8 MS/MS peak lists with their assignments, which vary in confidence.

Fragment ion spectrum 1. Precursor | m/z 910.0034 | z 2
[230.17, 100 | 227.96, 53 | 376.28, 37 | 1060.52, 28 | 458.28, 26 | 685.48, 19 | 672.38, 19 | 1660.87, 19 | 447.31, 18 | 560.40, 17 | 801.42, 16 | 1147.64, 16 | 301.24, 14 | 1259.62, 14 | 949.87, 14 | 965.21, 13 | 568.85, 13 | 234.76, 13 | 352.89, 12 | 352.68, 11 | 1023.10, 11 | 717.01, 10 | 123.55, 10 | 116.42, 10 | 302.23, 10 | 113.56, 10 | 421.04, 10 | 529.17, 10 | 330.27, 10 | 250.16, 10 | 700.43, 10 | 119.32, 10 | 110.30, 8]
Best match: (tmt)-VQ(deam)VDEMQAQLAK(tmt)
Confidence in the match: high
Lower-ranked matches: nothing close
Formula: C73[13C]8H137N17[15N]2O25S
Precursor mass error: -2.2 ppm
Intensity explained: 51%
Bond coverage: 7 of 11
Observed mass: 1817.992 Da
Identified fragments:
230.17: tag ion
301.24: a1
376.28: y1
447.31: y2
458.28: b2
560.40: y3
672.38: b4
801.42: b5
1060.52: b7
1147.64: y8
1259.62: b9

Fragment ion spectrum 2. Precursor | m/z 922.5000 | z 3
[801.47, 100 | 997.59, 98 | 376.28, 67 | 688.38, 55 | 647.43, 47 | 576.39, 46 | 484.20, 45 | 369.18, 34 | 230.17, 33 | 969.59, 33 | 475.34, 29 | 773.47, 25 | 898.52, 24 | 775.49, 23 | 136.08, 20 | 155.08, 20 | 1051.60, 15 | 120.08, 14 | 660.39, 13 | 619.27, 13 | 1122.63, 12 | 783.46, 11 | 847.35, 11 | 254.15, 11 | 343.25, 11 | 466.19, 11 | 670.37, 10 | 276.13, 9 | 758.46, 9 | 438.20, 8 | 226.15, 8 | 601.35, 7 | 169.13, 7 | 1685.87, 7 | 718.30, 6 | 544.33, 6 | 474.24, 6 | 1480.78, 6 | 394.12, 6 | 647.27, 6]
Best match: (tmt)-LSNGSLPVPGVDDYAEFQATVK(tmt)
Confidence in the match: high
Lower-ranked matches: nothing close
Formula: C119[13C]8H199N27[15N]2O39
Precursor mass error: +3.3 ppm
Intensity explained: 92%
Bond coverage: 15 of 21
Observed mass: 2764.478 Da
Identified fragments:
120.08: immonium F
136.08: immonium Y
155.08: internal PG
230.17: tag ion
254.15: internal VPG
276.13: internal FQ
343.25: b1
369.18: internal PGVD
376.28: y1
394.12: internal DDY
475.34: y2
484.20: internal PGVDD
544.33: b3
576.39: y3
601.35: b4
647.27: internal PGVDDY
647.43: y4
660.39: a5
670.37: b5-H2O
688.38: b5
758.46: y5-NH3
773.47: a6
775.49: y5
783.46: b6-H2O
801.47: b6
898.52: b7
969.59: a8
997.59: b8
1051.60: y7
1122.63: y8
1480.78: b13

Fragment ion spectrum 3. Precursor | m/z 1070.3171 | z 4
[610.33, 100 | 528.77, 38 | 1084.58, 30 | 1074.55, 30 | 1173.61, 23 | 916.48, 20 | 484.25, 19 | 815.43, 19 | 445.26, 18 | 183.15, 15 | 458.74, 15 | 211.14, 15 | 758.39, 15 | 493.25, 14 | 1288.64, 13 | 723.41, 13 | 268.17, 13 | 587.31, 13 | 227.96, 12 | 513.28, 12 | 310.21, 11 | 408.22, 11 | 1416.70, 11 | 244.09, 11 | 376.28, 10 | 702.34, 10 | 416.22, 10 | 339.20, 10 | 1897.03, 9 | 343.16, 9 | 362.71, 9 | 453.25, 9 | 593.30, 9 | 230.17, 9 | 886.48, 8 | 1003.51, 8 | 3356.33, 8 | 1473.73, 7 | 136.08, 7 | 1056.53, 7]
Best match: (tmt)-SQPC(cam)LTSAVDQVEALTNPLGAPLVLTSSNPTYLPPPGSR picked at isotope +1
Confidence in the match: fairly high
Lower-ranked matches: nothing close
Formula: C185[13C]4H307N48[15N]O61S
Intensity explained: 71%
Bond coverage: 16 of 38
Observed mass: 4277.239 Da (M+1 peak)
Identified fragments:
136.08: immonium Y
183.15: internal PL-CO
211.14: internal PL
230.17: tag ion
244.09: internal DQ
268.17: internal PLG
310.21: internal PLV
339.20: internal PLGA
343.16: internal VDQ
416.22: y4
445.26: b2
513.28: y5
593.30: y6-NH3
610.33: y6
702.34: b4
723.41: y7
815.43: b5
886.48: y8
916.48: b6
1003.51: b7
1056.53: b8-H2O
1074.55: b8
1084.58: y10
1173.61: b9
1288.64: b10
1416.70: b11
1473.73: y14

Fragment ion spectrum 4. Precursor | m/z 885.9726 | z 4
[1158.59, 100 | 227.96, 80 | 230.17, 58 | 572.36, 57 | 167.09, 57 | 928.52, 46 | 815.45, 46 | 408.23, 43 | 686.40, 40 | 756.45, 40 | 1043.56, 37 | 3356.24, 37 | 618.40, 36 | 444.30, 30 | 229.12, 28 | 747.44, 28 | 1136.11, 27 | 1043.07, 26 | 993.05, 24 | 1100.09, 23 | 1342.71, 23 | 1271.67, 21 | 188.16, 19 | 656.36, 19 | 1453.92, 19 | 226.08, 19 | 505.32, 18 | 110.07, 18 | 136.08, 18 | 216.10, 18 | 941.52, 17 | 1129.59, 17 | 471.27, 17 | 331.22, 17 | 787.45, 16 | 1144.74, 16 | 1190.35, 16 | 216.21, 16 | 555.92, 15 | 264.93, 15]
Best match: (tmt)-TLQNELDDLANTQGTADK(tmt)NVH(cam)ELEK(tmt)
Confidence in the match: medium
Lower-ranked matches: nothing close
Observed mass: 3539.861 Da
Identified fragments:
110.07: immonium H
216.10: internal NT
229.12: internal LD
230.17: tag ion
331.22: b1
444.30: b2
471.27: y5 2+
505.32: y2
572.36: b3
618.40: y3
686.40: b4
747.44: y4
756.45: y8 2+
787.45: a5
815.45: b5
928.52: b6
941.52: y5
1043.07: y14 2+
1043.56: b7
1100.09: y15 2+
1158.59: b8
1271.67: b9
1342.71: b10

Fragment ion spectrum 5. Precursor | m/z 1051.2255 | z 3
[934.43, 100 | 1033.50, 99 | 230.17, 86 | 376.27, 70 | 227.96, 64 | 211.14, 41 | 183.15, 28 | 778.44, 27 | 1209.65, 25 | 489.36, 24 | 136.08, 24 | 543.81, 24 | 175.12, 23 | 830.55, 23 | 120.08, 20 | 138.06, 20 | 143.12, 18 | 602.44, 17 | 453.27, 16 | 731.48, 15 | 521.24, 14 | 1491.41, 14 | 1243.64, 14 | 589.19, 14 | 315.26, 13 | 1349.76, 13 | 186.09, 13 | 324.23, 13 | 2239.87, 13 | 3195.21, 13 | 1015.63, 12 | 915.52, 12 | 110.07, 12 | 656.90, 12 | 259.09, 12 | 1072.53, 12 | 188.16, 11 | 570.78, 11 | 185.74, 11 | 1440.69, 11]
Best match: (tmt)-MC(cam)LNADVPLIESGTAGYNGQVELIK(tmt) picked at isotope +1
Confidence in the match: fairly high
Lower-ranked matches: nothing close
Formula: C132[13C]8H230N32[15N]2O43S2
Intensity explained: 62%
Bond coverage: 11 of 24
Observed mass: 3150.655 Da (M+1 peak)
Identified fragments:
136.08: immonium Y
183.15: internal PL-CO
186.09: internal NA
211.14: internal PL
230.17: tag ion
324.23: internal PLI
376.27: y1
453.27: internal PLIE
489.36: y2
521.24: b2
602.44: y3
731.48: y4
830.55: y5
934.43: b6
1015.63: y7
1033.50: b7
1243.64: b9
1349.76: y10

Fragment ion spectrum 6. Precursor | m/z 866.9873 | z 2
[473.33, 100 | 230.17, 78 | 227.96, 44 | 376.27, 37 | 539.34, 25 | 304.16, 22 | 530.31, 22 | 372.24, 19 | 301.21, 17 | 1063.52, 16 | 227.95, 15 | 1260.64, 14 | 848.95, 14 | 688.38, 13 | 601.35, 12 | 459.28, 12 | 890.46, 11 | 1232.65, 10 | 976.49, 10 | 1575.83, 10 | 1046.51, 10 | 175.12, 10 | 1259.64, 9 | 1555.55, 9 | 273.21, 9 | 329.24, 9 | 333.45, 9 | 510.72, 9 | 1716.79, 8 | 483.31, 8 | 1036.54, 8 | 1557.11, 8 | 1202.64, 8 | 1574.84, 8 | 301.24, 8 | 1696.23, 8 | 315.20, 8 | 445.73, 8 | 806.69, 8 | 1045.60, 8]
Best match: (tmt)-AASAASGGSSSPVPK(tmt) picked at isotope +1
Confidence in the match: high
Lower-ranked matches: nothing close
Formula: C68[13C]8H128N18[15N]2O25
Intensity explained: 55%
Bond coverage: 10 of 14
Observed mass: 1731.960 Da (M+1 peak)
Identified fragments:
230.17: tag ion
273.21: a1
301.21: b1
372.24: b2
376.27: y1
459.28: b3
473.33: y2
530.31: b4
601.35: b5
688.38: b6
976.49: b10
1063.52: b11
1259.64: b13
1260.64: b13 isotope

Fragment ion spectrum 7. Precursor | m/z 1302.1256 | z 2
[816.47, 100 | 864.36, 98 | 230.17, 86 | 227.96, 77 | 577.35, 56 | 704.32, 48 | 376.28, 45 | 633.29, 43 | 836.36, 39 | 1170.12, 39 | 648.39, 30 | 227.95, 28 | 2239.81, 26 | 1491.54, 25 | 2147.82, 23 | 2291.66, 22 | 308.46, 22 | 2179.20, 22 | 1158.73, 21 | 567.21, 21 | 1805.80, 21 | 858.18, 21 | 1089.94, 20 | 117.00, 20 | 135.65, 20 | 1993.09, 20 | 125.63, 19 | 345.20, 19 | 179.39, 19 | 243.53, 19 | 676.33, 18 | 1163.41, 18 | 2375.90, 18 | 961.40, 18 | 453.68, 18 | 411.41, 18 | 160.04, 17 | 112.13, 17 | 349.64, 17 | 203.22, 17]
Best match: (tmt)-DC(cam)QAC(cam)PAQSFTYQPAASNK(tmt) picked at isotope +1
Confidence in the match: high
Lower-ranked matches: nothing close
Formula: C105[13C]8H174N28[15N]2O36S2
Intensity explained: 48%
Bond coverage: 9 of 18
Observed mass: 2602.237 Da (M+1 peak)
Identified fragments:
230.17: tag ion
345.20: b1
376.28: y1
577.35: y3
633.29: b3
648.39: y4
676.33: a4
704.32: b4
816.47: y6
836.36: a5
864.36: b5
961.40: b6

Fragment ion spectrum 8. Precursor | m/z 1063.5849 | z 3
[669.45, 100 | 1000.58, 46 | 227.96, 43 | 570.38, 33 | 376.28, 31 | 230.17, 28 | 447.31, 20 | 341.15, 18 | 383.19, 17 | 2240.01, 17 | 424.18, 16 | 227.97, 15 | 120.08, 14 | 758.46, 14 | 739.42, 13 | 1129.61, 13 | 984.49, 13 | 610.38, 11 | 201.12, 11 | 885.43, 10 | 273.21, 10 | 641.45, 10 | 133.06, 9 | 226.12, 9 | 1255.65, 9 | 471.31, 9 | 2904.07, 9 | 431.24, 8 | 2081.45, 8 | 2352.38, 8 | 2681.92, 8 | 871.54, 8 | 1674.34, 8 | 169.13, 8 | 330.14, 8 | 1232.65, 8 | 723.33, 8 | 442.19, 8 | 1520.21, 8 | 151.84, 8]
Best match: (tmt)-AIGVVPQDTVLFNNTIFYNIEYAK(tmt) picked at isotope +1
Confidence in the match: medium
Lower-ranked matches: (tmt)-AIGVVPQDTVLFN(deam)NTIFYNIEYAK(tmt) (very low); (tmt)-AIGVVPQDTVLFNN(deam)TIFYNIEYAK(tmt) (very low)
Observed mass: 3187.733 Da (M+1 peak)
Identified fragments for the first candidate:
120.08: immonium F
230.17: tag ion
273.21: a1
330.14: internal NNT
341.15: internal PQD
376.28: y1
442.19: internal PQDT
447.31: y2
471.31: b3
570.38: b4
610.38: y3
641.45: a5
669.45: b5
739.42: y4
1129.61: y7

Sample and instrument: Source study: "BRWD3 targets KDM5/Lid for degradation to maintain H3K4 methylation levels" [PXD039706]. Organism of origin: Drosophila melanogaster. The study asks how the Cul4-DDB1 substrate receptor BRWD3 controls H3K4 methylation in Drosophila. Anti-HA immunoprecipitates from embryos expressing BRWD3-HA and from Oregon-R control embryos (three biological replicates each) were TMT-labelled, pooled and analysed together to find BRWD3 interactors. Conditions of this sample: material: embryos; time: 18-24 h after egg laying; extract: anti-HA immunoprecipitation; mixed conditions: BRWD3-HA IP and Oregon-R control IP, 3 replicates each. The proteins had been digested by trypsin. Measured on Orbitrap Fusion (HCD).